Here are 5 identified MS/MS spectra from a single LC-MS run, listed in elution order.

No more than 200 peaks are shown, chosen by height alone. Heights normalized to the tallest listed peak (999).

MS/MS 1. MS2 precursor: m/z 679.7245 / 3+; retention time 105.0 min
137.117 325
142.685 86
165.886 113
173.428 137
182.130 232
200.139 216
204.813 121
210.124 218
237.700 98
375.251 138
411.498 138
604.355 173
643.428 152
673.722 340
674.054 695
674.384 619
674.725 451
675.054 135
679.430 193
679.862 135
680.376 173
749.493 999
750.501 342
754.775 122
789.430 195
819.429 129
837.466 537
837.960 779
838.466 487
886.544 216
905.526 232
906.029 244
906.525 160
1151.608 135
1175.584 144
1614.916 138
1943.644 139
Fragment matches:
y6: 749.493
y6++: 375.251
y7 +H: 886.544
y14++: 837.466
y15++ +K[+8.0142]: 905.526
b10: 1151.608
b2-H2O: 210.124
a2: 200.139
parent-H2O+++: 673.722
parent-NH3+++: 674.054
parent-NH3+++ isotope: 674.384
parent-NH3+++ 2nd isotope: 674.725
parent-NH3+++ 3rd isotope: 675.054
y6 isotope: 750.501
y14++ isotope: 837.960
y14++ 2nd isotope: 838.466
y15++ isotope: 906.029
y15++ 2nd isotope: 906.525
Top candidate: QVK[+8.0142]PYVEEGLHPQIIIR[+10.0083]
Confidence: 0.90
Also possible: none
Explained intensity: 70%; Backbone bonds with an ion: 4 of 16; Taxon: Homo sapiens

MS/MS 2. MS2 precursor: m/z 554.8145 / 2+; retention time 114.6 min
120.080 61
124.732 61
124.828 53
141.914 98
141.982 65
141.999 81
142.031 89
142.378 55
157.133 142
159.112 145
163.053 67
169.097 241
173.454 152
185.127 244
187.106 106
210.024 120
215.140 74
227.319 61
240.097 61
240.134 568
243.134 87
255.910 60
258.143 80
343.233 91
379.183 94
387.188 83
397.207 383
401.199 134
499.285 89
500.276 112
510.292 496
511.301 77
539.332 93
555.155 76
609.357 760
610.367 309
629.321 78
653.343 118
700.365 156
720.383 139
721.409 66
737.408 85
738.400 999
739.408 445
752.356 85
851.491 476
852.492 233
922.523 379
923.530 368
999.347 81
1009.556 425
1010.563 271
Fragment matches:
y1 +R[+10.0083]: 185.127
y3 +PD: 397.207
y4 +L: 510.292
y5 +V: 609.357
y6 +E: 738.400
y7 +L: 851.491
y8 +A: 922.523
y9 +S: 1009.556
b2 +VS: 187.106
b3 +A: 258.143
b5 +LE: 500.276
y6-H2O: 720.383
b2-H2O: 169.097
b3-H2O: 240.134
a2: 159.112
internal LE-CO: 215.140
internal LE: 243.134
y6 isotope: 739.408
y7 isotope: 852.492
y8 isotope: 923.530
y9 isotope: 1010.563
Top candidate: VSALEVLPDR[+10.0083]
Confidence: 0.99
Also possible: none
Explained intensity: 71%; Backbone bonds with an ion: 8 of 9; Taxon: Homo sapiens

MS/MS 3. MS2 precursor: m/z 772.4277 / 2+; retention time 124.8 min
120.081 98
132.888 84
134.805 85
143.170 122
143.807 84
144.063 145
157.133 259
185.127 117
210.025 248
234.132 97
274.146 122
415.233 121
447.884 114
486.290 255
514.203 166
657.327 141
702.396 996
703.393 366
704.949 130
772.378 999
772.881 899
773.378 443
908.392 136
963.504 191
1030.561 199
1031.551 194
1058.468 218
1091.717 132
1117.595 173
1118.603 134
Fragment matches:
y6: 702.396
y10: 1030.561
y11 +S: 1117.595
b2 +AL: 185.127
a2: 157.133
y11 isotope: 1118.603
Top candidate: ALELSGTAVPPDLEK[+4.0251]
Confidence: 0.85
Also possible: other [0.15]
Explained intensity: 25%; Backbone bonds with an ion: 4 of 14; Taxon: Homo sapiens

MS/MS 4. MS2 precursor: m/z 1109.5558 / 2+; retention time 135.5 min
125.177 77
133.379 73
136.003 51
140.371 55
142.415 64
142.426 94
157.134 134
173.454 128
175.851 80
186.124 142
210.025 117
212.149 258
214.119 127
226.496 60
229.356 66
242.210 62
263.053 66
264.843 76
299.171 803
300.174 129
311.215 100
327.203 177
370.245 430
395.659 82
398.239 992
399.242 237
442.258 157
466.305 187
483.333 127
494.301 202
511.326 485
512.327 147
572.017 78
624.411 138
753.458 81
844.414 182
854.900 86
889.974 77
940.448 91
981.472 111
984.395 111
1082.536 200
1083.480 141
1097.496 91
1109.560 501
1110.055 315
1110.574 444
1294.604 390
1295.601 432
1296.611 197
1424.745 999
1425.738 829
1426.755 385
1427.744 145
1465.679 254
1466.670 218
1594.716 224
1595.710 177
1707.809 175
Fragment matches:
y2 +GK[+8.0142]: 212.149
y3 +V: 311.215
y4 +M: 442.258
y7 +SWE: 844.414
y8 +H: 981.472
y9 +T: 1082.536
y11 +PD: 1294.604
y13 +GN: 1465.679
y14 +E: 1594.716
y15 +L: 1707.809
b3 +AIN: 299.171
b4 +V: 398.239
b5 +L: 511.326
b6 +L: 624.411
b7 +E: 753.458
b5-NH3: 494.301
a2: 157.134
a4: 370.245
a5: 483.333
parent++: 1109.560
internal NV-CO: 186.124
internal NV: 214.119
internal INV: 327.203
b3 isotope: 300.174
b4 isotope: 399.242
b5 isotope: 512.327
parent++ isotope: 1110.055
y11 isotope: 1295.601
y11 2nd isotope: 1296.611
y13 isotope: 1466.670
y14 isotope: 1595.710
Top candidate: AINVLLEGNPDTHSWEMVGK[+8.0142]
Confidence: 0.99
Also possible: none
Explained intensity: 63%; Backbone bonds with an ion: 12 of 19; Taxon: Homo sapiens

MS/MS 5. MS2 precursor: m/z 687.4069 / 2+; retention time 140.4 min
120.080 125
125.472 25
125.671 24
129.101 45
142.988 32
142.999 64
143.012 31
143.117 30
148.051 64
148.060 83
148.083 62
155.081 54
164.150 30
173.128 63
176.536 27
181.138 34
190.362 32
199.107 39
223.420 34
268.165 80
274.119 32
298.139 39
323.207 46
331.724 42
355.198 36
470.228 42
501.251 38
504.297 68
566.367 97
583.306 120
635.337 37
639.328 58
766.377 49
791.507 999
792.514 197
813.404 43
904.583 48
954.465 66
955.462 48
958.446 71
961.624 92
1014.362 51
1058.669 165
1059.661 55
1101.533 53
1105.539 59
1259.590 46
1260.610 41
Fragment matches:
y1 +R[+6.0201]: 181.138
y7: 791.507
y8 +I: 904.583
y9 +G: 961.624
y10 +P: 1058.669
b5: 470.228
b6 +I: 583.306
b3-H2O: 298.139
a2: 173.128
internal PG: 155.081
internal PGI: 268.165
y7 isotope: 792.514
Top candidate: LSDPGIPITVLSR[+6.0201]
Confidence: 0.85
Also possible: other [0.15]
Explained intensity: 52%; Backbone bonds with an ion: 5 of 12; Taxon: Homo sapiens

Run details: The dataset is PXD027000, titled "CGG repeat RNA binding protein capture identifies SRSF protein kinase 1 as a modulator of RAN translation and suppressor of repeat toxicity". The sample analysed here came from Homo sapiens. The study captures proteins bound to CGG repeat RNA inside cells to find regulators of repeat-associated non-AUG (RAN) translation in FXTAS. HEK293T cells were SILAC-labelled, with light cells expressing a PP7-tagged AUG-nLuc control RNA, medium cells a CGG100 repeat RNA and heavy cells a GGGGCC70 repeat RNA. Tagged RNAs were pulled down via FLAG-tagged PP7 coat protein under basal conditions or after thapsigargin-induced stress, in two independent experiments. Triplex SILAC HEK293T, PP7-tagged RNA baits captured with PCP-3xFLAG on M2 FLAG beads; on-bead DTT reduction and trypsin digestion; 50 cm PepMap C18 nano-LC, 180 min gradient; Orbitrap Fusion. Sample details: strain: HEK293T; material: cells; extract: FLAG pull-down of PP7-tagged RNA. The protease here was trypsin. These are HCD spectra acquired on Orbitrap Fusion.